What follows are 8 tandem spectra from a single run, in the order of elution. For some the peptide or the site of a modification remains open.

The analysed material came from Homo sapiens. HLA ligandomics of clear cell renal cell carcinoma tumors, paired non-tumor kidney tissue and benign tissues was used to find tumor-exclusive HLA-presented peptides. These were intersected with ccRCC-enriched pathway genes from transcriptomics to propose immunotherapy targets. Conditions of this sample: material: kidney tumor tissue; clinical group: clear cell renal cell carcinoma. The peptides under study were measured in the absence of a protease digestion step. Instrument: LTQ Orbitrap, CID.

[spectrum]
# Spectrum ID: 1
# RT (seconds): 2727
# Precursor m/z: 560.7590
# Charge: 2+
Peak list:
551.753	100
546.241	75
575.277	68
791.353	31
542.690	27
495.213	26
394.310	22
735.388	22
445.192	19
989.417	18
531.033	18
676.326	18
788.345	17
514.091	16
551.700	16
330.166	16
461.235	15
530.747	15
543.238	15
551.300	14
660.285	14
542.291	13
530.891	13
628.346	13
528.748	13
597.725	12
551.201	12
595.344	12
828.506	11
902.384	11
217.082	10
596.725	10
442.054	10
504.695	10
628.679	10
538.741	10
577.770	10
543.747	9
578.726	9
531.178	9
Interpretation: SEIDTNQNSL
Assignment confidence: almost certain
Monoisotopic mass: 1119.5044 Da; Neutral mass: 1119.503 Da
Peak annotations: 217.082 b2+ | 330.166 b3+ | 445.192 b4+ | 461.235 y4+ | 546.241 b5+ | 551.753 p-H2O++ | 575.277 y5+ | 660.285 b6+ | 676.326 y6+ | 788.345 b7+ | 791.353 y7+ | 902.384 b8+ | 989.417 b9+

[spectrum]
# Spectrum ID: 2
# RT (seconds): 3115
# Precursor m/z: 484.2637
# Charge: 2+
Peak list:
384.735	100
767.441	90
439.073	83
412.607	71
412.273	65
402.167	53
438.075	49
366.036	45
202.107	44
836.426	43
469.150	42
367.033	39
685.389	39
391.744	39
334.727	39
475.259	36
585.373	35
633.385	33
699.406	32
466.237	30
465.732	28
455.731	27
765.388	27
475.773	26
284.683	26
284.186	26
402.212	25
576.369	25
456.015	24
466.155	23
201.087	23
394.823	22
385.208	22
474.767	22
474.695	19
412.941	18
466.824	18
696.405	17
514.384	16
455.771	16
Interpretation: AEAGLHVSAL
Assignment confidence: highly likely
Monoisotopic mass: 966.5134 Da; Neutral mass: 966.513 Da
Peak annotations: 201.087 b2+ | 475.259 p-H2O++ | 696.405 y7+ | 765.388 b8+ | 767.441 y8+ | 836.426 b9+

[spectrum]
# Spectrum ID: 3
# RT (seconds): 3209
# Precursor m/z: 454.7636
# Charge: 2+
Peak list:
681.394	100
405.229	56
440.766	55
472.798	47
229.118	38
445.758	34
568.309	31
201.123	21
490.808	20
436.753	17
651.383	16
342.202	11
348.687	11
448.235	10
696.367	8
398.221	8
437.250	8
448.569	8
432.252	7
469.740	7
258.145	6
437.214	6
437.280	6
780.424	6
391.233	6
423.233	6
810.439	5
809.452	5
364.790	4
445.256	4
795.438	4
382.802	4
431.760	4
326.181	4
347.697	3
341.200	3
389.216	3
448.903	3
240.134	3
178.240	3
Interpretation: IVQGQVAPP
Assignment confidence: less likely
Not ruled out: KEVNPPPK [less likely]
Another sequence also explains some of the peaks.
Neutral mass: 907.513 Da
Peak annotations (best match): 445.758 p-H2O++ | 568.309 y6+ | 696.367 y7+ | 795.438 y8+

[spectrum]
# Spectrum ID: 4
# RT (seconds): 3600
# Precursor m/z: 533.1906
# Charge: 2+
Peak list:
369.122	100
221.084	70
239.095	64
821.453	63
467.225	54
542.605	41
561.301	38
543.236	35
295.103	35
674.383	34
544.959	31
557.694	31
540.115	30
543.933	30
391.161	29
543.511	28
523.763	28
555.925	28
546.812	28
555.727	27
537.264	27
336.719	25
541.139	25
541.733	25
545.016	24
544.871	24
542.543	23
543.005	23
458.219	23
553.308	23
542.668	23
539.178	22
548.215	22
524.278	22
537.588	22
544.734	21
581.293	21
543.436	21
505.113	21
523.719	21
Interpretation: no confident match
Neutral mass: 1064.367 Da

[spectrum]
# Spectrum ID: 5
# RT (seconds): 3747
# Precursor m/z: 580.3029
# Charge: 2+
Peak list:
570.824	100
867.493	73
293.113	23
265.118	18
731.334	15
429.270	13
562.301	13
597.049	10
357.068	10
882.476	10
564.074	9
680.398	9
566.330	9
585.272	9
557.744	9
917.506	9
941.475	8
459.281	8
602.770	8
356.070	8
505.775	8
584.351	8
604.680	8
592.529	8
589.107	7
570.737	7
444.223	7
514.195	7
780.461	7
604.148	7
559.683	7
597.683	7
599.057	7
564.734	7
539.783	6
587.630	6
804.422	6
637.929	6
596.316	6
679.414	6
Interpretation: YESTIHPLSL
Assignment confidence: almost certain
Monoisotopic mass: 1158.5921 Da; Neutral mass: 1158.591 Da
Peak annotations: 265.118 a2+ | 293.113 b2+ | 429.270 y4+ | 566.330 y5+ | 679.414 y6+ | 731.334 b6+ | 780.461 y7+ | 867.493 y8+ | 941.475 b8+

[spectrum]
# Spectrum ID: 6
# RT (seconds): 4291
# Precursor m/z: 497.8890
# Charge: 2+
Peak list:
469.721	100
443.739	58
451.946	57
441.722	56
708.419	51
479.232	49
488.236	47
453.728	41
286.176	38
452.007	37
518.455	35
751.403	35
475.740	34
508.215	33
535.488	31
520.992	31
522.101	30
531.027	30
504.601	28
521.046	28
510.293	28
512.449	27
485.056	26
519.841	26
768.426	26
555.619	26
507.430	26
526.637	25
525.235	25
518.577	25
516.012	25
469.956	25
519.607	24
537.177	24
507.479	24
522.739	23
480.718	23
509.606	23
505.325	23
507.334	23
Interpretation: unidentified
Neutral mass: 993.763 Da

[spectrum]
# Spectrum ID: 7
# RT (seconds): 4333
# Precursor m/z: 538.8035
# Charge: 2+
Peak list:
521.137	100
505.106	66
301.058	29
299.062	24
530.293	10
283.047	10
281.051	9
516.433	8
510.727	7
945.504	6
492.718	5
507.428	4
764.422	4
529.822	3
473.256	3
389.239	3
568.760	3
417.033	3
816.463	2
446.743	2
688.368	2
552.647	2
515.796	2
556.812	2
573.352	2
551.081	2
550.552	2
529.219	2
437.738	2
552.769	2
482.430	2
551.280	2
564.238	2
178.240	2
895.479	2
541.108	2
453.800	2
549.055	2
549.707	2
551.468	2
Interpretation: LAQDIFKEL
Assignment confidence: more likely than not
Neutral mass: 1075.592 Da
Peak annotations: 389.239 y3+ | 437.738 y7-H2O++ | 446.743 y7++ | 473.256 b8++ | 530.293 p-NH3++ | 688.368 b6+ | 764.422 y6+ | 816.463 b7+ | 945.504 b8+

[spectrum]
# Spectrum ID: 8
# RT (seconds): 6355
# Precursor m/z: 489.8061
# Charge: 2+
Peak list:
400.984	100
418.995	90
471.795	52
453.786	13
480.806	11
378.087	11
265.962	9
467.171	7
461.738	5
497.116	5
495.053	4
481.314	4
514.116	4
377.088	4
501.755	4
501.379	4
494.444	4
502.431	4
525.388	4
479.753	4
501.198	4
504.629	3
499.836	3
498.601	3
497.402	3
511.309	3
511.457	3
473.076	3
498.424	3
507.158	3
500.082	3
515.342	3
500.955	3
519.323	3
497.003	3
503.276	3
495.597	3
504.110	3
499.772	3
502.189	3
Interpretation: unknown
Neutral mass: 977.598 Da